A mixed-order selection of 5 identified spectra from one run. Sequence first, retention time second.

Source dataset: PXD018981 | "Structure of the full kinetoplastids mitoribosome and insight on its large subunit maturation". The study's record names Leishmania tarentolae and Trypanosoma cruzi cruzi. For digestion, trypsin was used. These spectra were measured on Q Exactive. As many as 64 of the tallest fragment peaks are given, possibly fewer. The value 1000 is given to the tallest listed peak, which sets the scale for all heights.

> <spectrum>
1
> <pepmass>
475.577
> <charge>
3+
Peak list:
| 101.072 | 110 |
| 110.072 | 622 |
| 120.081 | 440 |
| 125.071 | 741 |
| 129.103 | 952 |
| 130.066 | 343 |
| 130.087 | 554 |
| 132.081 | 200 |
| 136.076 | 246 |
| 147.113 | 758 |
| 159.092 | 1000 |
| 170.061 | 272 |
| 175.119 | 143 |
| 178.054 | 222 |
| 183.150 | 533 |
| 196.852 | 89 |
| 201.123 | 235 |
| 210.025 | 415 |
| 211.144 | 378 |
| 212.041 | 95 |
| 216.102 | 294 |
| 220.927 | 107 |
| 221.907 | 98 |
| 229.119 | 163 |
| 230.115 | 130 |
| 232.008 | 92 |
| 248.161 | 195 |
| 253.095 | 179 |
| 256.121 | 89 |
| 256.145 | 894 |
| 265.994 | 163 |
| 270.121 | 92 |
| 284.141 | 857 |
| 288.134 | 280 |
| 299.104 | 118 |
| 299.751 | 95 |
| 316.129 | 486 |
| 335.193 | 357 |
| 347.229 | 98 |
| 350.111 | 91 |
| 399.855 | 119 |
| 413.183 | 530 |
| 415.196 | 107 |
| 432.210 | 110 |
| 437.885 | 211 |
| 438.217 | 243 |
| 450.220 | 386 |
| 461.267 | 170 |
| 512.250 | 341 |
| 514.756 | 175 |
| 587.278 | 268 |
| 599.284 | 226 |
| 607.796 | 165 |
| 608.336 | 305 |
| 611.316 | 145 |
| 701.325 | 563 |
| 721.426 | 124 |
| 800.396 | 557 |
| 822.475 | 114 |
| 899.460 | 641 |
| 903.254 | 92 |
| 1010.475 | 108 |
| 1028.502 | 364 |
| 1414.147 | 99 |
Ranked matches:
1) LPWEVVNHDSTK - 0.99
Fragment ions:
* 147.113 = y1
* 248.161 = y2
* 335.193 = y3
* 450.220 = y4
* 587.278 = y5
* 701.325 = y6
* 800.396 = y7
* 899.460 = y8
* 1028.502 = y9
* 514.756 = y9^2+
* 607.796 = y10^2+
* 437.885 = y11^3+
* 211.144 = b2
* 129.103 = y1-H2O
* 130.087 = y1-NH3
* 432.210 = y4-H2O
* 599.284 = y10-NH3^2+
* 183.150 = a2
* 201.123 = int(EV-CO)
* 229.119 = int(EV)
* 253.095 = int(HD)
* 256.145 = int(PW-CO)
* 284.141 = int(PW)
* 288.134 = int(WE-CO)
* 316.129 = int(WE)
* 413.183 = int(PWE)
* 415.196 = int(WEV)
* 512.250 = int(PWEV)
* 611.316 = int(PWEVV)
* 110.072 = imm(H)
* 438.217 = y11^3+ 13C
Elution time: 78.2 minutes

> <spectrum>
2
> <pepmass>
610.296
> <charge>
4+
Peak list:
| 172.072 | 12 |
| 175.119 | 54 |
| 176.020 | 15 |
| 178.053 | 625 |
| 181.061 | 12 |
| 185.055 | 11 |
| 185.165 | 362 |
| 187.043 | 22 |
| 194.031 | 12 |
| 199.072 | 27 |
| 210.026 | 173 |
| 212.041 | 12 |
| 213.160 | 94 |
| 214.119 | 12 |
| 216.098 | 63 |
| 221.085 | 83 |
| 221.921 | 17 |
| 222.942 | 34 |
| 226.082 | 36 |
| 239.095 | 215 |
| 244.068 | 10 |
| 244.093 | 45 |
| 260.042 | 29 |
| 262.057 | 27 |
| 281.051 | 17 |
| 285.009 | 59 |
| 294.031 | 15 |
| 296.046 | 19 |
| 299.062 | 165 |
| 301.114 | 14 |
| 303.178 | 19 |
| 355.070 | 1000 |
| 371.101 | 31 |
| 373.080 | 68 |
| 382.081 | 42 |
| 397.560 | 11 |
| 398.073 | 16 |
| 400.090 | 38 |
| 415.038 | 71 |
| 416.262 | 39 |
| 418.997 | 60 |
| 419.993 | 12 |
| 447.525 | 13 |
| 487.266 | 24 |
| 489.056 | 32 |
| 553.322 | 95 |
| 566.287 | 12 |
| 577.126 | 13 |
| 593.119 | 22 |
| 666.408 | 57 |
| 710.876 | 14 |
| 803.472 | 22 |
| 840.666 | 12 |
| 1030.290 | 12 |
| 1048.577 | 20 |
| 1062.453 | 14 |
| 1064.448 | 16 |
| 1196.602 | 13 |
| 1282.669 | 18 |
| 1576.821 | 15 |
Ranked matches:
1) LVNEGNDYNHSFSASHLHLQR - 0.99
Fragment ions:
* 175.119 = y1
* 303.178 = y2
* 416.262 = y3
* 553.322 = y4
* 666.408 = y5
* 803.472 = y6
* 1048.577 = y9
* 1282.669 = y11
* 566.287 = y14^3+
* 213.160 = b2
* 185.165 = a2
Elution time: 77.5 minutes

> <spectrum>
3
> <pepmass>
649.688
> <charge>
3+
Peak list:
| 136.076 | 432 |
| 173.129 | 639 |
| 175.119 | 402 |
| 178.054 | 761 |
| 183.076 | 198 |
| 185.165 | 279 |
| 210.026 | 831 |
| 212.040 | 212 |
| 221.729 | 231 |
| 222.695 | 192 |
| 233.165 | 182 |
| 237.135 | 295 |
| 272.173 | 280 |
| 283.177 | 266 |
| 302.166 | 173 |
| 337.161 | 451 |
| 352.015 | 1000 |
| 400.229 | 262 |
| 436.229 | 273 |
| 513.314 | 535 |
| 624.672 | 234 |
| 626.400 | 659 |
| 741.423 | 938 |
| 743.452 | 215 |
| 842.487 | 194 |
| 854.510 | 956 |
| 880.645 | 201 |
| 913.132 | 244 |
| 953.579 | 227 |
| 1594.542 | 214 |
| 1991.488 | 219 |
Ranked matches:
1) AQHVM(ox)PGKEVLDLIQPR - 0.98
Fragment ions:
* 175.119 = y1
* 272.173 = y2
* 400.229 = y3
* 513.314 = y4
* 626.400 = y5
* 741.423 = y6
* 854.510 = y7
* 953.579 = y8
* 337.161 = b3
* 436.229 = b4
* 183.076 = b2-NH3
* 237.135 = int(HV)
* 283.177 = int(PGK)
Elution time: 101.6 minutes

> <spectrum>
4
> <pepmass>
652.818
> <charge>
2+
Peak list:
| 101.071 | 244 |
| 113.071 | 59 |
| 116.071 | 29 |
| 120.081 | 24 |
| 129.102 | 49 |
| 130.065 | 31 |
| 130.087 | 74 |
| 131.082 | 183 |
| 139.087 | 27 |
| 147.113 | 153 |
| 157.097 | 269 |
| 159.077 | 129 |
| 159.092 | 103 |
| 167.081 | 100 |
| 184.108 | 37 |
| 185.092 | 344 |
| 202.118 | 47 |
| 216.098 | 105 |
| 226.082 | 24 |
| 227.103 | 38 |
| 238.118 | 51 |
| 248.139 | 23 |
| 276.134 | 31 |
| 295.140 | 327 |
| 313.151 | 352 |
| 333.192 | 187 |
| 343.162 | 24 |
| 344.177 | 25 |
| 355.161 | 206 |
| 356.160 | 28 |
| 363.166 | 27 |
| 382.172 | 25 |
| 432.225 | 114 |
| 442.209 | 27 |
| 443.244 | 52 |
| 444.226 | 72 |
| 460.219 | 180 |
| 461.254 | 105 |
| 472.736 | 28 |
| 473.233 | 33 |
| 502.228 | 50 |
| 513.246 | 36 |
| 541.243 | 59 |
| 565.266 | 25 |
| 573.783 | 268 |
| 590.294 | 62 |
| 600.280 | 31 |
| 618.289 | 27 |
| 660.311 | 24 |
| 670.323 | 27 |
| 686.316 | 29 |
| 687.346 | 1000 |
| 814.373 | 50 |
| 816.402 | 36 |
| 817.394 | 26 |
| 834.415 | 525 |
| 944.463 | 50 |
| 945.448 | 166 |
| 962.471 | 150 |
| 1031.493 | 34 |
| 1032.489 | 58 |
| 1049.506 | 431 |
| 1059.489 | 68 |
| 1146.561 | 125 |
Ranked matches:
1) ASPSQFPEQWK - 0.99
Fragment ions:
* 147.113 = y1
* 333.192 = y2
* 461.254 = y3
* 590.294 = y4
* 687.346 = y5
* 344.177 = y5^2+
* 834.415 = y6
* 962.471 = y7
* 1049.506 = y8
* 1146.561 = y9
* 573.783 = y9^2+
* 159.077 = b2
* 343.162 = b4
* 618.289 = b6
* 129.102 = y1-H2O
* 130.087 = y1-NH3
* 443.244 = y3-H2O
* 444.226 = y3-NH3
* 670.323 = y5-NH3
* 816.402 = y6-H2O
* 817.394 = y6-NH3
* 944.463 = y7-H2O
* 945.448 = y7-NH3
* 472.736 = y7-H2O^2+
* 1031.493 = y8-H2O
* 1032.489 = y8-NH3
* 565.266 = y9-NH3^2+
* 238.118 = b3-H2O
* 600.280 = b6-H2O
* 131.082 = a2
* 157.097 = int(SP-CO)
* 167.081 = int(SP-H2O)
* 185.092 = int(SP)
* 216.098 = int(SQ)
* 227.103 = int(PE)
* 248.139 = int(QF-CO)
* 276.134 = int(QF)
* 295.140 = int(PSQ-H2O)
* 313.151 = int(PSQ)
* 355.161 = int(PEQ)
* 363.166 = int(SQF)
* 460.219 = int(PSQF)
* 502.228 = int(QFPE)
* 541.243 = int(PEQW)
* 686.316 = int(PSQFPE)
* 101.071 = imm(Q)
* 120.081 = imm(F)
* 159.092 = imm(W)
* 473.233 = y7-H2O^2+ 13C
Elution time: 85.1 minutes

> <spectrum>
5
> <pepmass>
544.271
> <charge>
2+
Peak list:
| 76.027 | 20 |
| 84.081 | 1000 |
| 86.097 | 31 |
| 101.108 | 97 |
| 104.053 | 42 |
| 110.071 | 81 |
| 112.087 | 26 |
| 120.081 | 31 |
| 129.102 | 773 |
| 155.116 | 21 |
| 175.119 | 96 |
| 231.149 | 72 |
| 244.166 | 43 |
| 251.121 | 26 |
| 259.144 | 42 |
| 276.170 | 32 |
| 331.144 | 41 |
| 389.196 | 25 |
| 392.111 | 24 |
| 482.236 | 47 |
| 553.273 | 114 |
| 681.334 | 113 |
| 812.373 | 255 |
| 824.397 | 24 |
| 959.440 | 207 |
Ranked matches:
1) KFMQAYSGR - 0.99
Fragment ions:
* 175.119 = y1
* 482.236 = y4
* 553.273 = y5
* 681.334 = y6
* 812.373 = y7
* 959.440 = y8
* 276.170 = b2
* 259.144 = b2-NH3
* 389.196 = b3-H2O
* 101.108 = a1
* 331.144 = int(MQA)
* 84.081 = imm(K-NH3)
* 104.053 = imm(M)
* 112.087 = imm(R-NH3)
* 120.081 = imm(F)
Elution time: 46.1 minutes